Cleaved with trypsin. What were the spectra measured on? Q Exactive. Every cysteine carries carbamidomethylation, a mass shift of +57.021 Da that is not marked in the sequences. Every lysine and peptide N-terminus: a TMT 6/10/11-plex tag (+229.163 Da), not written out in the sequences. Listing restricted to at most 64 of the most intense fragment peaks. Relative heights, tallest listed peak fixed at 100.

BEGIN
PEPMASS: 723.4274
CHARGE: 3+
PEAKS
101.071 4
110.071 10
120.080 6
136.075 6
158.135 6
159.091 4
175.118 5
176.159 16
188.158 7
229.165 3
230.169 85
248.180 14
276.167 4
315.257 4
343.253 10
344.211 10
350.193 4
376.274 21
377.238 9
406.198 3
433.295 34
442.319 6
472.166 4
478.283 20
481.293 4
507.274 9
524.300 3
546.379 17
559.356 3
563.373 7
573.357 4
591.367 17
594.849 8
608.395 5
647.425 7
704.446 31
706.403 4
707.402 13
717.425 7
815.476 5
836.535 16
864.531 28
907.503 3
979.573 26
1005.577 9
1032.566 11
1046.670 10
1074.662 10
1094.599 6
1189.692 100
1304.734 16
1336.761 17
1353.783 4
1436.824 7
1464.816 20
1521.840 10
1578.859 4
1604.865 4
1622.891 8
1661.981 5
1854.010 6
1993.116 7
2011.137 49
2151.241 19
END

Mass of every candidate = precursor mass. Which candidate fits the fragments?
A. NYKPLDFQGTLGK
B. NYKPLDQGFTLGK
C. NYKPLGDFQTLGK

Option A.

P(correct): 0.99
Fragment annotation: immonium Q 101.071, immonium F 120.080, immonium Y 136.075, intact tag 230.169, b1 344.211, y1 376.274, y2 433.295, b4^2+ 481.293, b2 507.274, y3 546.379, y4 647.425, y5 704.446, p-H2O^3+ 717.425, y6-NH3 815.476, a3 836.535, b3 864.531, y7 979.573, a5 1046.670, b5 1074.662, y8 1094.599, b6 1189.692, y10 1304.734, b7 1336.761, a8 1436.824, b8 1464.816, b9 1521.840, b10-H2O 1604.865, b10 1622.891, y11 1661.981